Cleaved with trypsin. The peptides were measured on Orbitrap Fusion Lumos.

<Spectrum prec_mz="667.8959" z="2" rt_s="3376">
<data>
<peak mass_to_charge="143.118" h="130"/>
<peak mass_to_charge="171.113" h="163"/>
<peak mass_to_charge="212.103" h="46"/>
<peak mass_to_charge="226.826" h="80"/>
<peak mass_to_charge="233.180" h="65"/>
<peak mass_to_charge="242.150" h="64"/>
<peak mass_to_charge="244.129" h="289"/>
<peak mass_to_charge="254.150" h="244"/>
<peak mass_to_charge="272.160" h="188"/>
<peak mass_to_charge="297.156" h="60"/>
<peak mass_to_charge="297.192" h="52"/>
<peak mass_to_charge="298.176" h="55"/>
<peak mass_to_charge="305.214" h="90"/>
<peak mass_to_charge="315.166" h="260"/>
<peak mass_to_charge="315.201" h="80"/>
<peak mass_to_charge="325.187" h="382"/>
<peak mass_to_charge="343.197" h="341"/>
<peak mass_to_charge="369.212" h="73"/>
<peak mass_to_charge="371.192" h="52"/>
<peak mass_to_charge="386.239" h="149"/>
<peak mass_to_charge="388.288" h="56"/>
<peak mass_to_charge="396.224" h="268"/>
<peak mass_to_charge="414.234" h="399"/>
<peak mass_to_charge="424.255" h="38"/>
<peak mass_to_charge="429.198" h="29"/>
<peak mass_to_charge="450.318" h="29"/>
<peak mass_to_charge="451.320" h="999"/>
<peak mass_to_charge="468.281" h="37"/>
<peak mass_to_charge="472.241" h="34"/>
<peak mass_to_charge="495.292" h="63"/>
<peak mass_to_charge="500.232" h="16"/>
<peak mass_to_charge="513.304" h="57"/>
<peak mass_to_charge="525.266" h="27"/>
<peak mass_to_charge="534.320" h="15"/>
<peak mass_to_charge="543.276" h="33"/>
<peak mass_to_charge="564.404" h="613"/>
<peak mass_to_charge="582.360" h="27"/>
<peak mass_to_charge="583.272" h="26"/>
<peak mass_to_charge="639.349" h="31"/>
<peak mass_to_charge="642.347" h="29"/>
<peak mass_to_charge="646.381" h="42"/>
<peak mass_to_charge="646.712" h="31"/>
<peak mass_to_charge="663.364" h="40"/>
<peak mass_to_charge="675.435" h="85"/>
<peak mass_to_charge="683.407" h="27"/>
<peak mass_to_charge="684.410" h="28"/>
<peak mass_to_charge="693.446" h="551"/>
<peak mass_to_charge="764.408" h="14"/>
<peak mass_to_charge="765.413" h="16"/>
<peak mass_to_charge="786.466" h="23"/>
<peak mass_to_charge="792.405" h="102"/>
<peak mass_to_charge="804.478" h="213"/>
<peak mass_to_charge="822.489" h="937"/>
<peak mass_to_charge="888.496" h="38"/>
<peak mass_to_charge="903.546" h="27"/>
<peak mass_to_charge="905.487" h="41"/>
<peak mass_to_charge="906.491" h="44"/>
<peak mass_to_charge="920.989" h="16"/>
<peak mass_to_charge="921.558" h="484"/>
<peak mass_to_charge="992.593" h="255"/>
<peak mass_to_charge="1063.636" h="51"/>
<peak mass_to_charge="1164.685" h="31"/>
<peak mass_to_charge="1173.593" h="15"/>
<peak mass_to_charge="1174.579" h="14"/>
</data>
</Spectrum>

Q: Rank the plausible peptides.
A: AVTAAVEELK(+304.21)
Estimated confidence: secure, 99%

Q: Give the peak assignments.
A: y1+ at 451.32 | y2+ at 564.40 | y3+ at 693.45 | y4+ at 822.49 | y5+ at 921.56 | y6+ at 992.59 | y7+ at 1063.64 | y8+ at 1164.69 | b2+ at 171.11 | b3+ at 272.16 | b4+ at 343.20 | b5+ at 414.23 | b6+ at 513.30 | b7+ at 642.35 | y3-H2O+ at 675.44 | y4-H2O+ at 804.48 | y5-H2O+ at 903.55 | b3-H2O+ at 254.15 | b4-H2O+ at 325.19 | b5-H2O+ at 396.22 | b6-H2O+ at 495.29 | a2+ at 143.12 | a4+ at 315.20 | a5+ at 386.24 | int(AAV) at 242.15 | int(TAA) at 244.13 | int(AAVE) at 371.19 | int(AVEE) at 429.20 | whole tag at 305.21

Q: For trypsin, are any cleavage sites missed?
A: The peptide contains none.